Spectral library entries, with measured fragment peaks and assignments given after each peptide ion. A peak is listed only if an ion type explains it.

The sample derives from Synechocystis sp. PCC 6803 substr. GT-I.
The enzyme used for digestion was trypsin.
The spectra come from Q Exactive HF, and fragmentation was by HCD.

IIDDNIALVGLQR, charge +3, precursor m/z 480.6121
157.13 = 4 [int. IA-CO]
175.12 = 28 [y1]
185.13 = 4 [int. IA]
199.18 = 27 [a2]
201.12 = 11 [int. ID-CO]
227.18 = 12 [b2]
229.12 = 3 [int. ID]
230.08 = 4 [int. DN]
231.06 = 4 [int. DD]
286.15 = 7 [y2-NH3]
286.68 = 6 [y5++]
299.17 = 5 [int. NIA]
303.18 = 7 [y2]
343.16 = 4 [int. DNI]
345.10 = 12 [int. DDN]
416.26 = 11 [y3]
456.26 = 5 [y4-NH3]
458.19 = 17 [int. IDDN]
473.28 = 100 [y4]
543.28 = 5 [a5]
554.25 = 6 [b5-NH3]
571.27 = 32 [b5]
572.35 = 62 [y5]
667.33 = 4 [b6-NH3]
684.36 = 15 [b6]
685.44 = 58 [y6]
738.37 = 8 [b7-NH3]
755.39 = 11 [b7]
756.47 = 28 [y7]
P(correct): 99%

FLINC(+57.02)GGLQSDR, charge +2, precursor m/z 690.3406
101.07 = 6 [imm. Q]
120.08 = 44 [imm. F]
133.04 = 3 [imm. C(cam)]
175.12 = 25 [y1]
200.14 = 5 [int. IN-CO]
228.13 = 15 [int. IN]
233.17 = 82 [a2]
261.16 = 86 [b2]
275.08 = 8 [int. NC(+57.02)]
290.15 = 3 [y2]
341.22 = 3 [int. LIN]
374.24 = 6 [b3]
377.18 = 16 [y3]
388.16 = 3 [int. INC(+57.02)]
446.70 = 5 [y8++]
488.28 = 3 [b4]
503.72 = 7 [y9++]
505.24 = 15 [y4]
551.75 = 3 [y10-NH3++]
560.27 = 4 [y10++]
618.32 = 4 [y5]
675.34 = 10 [y6]
732.36 = 45 [y7]
892.39 = 46 [y8]
989.41 = 10 [y9-NH3]
1006.44 = 100 [y9]
1102.49 = 6 [y10-NH3]
1119.52 = 50 [y10]
P(correct): 99%

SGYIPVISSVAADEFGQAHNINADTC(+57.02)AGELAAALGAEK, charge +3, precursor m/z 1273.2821
308.12 = 100 [b3]
310.21 = 14 [int. IPV]
393.21 = 13 [a4]
397.24 = 6 [int. PVIS]
404.21 = 13 [y4]
421.21 = 16 [b4]
484.28 = 4 [int. PVISS]
517.30 = 13 [y5]
588.34 = 13 [y6]
617.33 = 11 [b6]
659.37 = 12 [y7]
730.41 = 17 [b7]
843.49 = 5 [y9]
1029.56 = 8 [y11]
1100.60 = 6 [y12]
1141.55 = 5 [y23++]
1215.08 = 6 [y24++]
1361.67 = 15 [y14]
1372.64 = 14 [y27++]
1408.15 = 24 [y28++]
1457.69 = 8 [y29++]
1476.70 = 7 [y15]
1501.21 = 13 [y30++]
1535.72 = 4 [b30-H2O++]
1544.72 = 29 [b30++]
1601.26 = 15 [y32++]
1650.79 = 4 [y33++]
1661.78 = 15 [y17]
1690.31 = 6 [y34-H2O++]
1699.32 = 53 [y34++]
1888.90 = 9 [y19]
2025.96 = 4 [y20]
2026.96 = 6 [b20-NH3]
P(correct): 99%

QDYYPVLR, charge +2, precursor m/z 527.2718
84.04 = 14 [imm. Q-NH3]
86.10 = 89 [imm. L/I]
101.07 = 14 [a1]
136.08 = 100 [imm. Y]
175.12 = 22 [y1]
197.13 = 4 [int. PV]
216.10 = 5 [a2]
226.08 = 18 [b2-H2O]
227.07 = 6 [b2-NH3]
242.67 = 14 [y4++]
244.09 = 15 [b2]
271.18 = 3 [y2-NH3]
288.20 = 5 [y2]
387.27 = 5 [y3]
389.15 = 6 [b3-H2O]
390.13 = 5 [b3-NH3]
407.16 = 7 [b3]
467.30 = 6 [y4-NH3]
484.32 = 96 [y4]
518.27 = 47 [precursor-H2O++]
552.21 = 4 [b4-H2O]
647.39 = 19 [y5]
810.45 = 22 [y6]
925.48 = 6 [y7]
P(correct): 99%

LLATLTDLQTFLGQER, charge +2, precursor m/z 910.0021
173.09 = 9 [int. AT]
175.12 = 12 [y1]
187.14 = 7 [int. TL-CO]
199.18 = 39 [a2]
215.14 = 10 [int. TL]
227.18 = 55 [b2]
268.17 = 23 [int. LAT-H2O]
286.18 = 12 [int. LAT]
298.21 = 18 [b3]
371.27 = 6 [a4]
381.25 = 29 [b4-H2O]
387.22 = 4 [int. ATLT]
399.26 = 22 [b4]
431.21 = 3 [int. TLTD]
432.22 = 5 [y3]
484.35 = 6 [a5]
489.24 = 42 [y4]
494.33 = 9 [b5-H2O]
512.34 = 5 [b5]
595.38 = 7 [b6-H2O]
602.33 = 21 [y5]
613.39 = 3 [b6]
710.41 = 8 [b7-H2O]
728.42 = 7 [b7]
749.39 = 26 [y6]
823.49 = 4 [b8-H2O]
841.50 = 4 [b8]
850.44 = 48 [y7]
960.49 = 4 [y8-H2O]
961.48 = 8 [y8-NH3]
978.50 = 49 [y8]
1091.58 = 40 [y9]
1189.59 = 4 [y10-NH3]
1206.61 = 50 [y10]
1289.65 = 6 [y11-H2O]
1290.64 = 7 [y11-NH3]
1307.66 = 100 [y11]
1420.74 = 37 [y12]
1521.79 = 21 [y13]
1574.81 = 4 [y14-H2O]
1592.83 = 21 [y14]
P(correct): 99%